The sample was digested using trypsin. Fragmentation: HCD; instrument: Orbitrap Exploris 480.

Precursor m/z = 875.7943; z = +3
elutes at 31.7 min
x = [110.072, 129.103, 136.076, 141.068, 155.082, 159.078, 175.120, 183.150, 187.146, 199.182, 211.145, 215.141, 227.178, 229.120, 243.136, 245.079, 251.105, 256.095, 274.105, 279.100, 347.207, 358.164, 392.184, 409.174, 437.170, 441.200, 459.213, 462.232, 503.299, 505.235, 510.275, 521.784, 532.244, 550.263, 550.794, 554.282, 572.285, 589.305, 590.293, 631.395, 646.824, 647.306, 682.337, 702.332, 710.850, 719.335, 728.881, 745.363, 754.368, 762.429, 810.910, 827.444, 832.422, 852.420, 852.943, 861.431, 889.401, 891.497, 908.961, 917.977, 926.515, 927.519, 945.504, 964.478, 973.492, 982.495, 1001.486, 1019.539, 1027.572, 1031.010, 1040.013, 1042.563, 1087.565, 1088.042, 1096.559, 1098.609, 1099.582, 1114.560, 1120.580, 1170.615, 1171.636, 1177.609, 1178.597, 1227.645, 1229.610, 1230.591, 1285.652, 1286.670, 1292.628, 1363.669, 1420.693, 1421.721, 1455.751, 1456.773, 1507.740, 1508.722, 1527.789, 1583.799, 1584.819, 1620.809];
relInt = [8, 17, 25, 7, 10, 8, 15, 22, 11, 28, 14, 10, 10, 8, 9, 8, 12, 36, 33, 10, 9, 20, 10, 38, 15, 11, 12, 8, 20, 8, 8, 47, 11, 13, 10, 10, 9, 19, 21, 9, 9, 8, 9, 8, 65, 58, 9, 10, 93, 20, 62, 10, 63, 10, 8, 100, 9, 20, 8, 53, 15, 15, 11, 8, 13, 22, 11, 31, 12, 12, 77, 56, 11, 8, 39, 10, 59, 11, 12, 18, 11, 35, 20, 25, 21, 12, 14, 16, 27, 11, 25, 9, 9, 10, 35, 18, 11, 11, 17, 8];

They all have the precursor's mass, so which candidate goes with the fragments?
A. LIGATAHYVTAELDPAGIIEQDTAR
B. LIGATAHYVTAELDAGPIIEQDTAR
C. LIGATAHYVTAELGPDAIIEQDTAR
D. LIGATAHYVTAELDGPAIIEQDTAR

B.

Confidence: 0.99
Peak labels: 110.072 -> immonium H | 136.076 -> immonium Y | 175.120 -> y_1 | 199.182 -> a_2 | 227.178 -> b_2 | 347.207 -> y_3 | 358.164 -> ELD internal | 462.232 -> y_4 | 521.784 -> y_9^2 | 572.285 -> y_5-H2O | 590.293 -> y_5 | 719.335 -> y_6 | 827.444 -> b_8 | 832.422 -> y_7 | 926.515 -> b_9 | 927.519 -> b_9 isotope | 945.504 -> y_8 | 1027.572 -> b_10 | 1042.563 -> y_9 | 1098.609 -> b_11 | 1099.582 -> y_10 | 1170.615 -> y_11 | 1227.645 -> b_12 | 1285.652 -> y_12 | 1455.751 -> b_14 | 1527.789 -> y_14 | 1583.799 -> b_16
Probably mixed in: GTDYLDELTLSGADGTGAEMKTNIR/3 at m/z 876.76, with 159.078 -> b_2 | 274.105 -> b_3 | 437.170 -> b_4 | 503.299 -> y_4 | 631.395 -> y_5 | 762.429 -> y_6 | 1019.539 -> y_9 | 1120.580 -> y_10 | 1177.609 -> y_11 | 1292.628 -> y_12 | 1363.669 -> y_13 | 1420.693 -> y_14 | 1620.809 -> y_16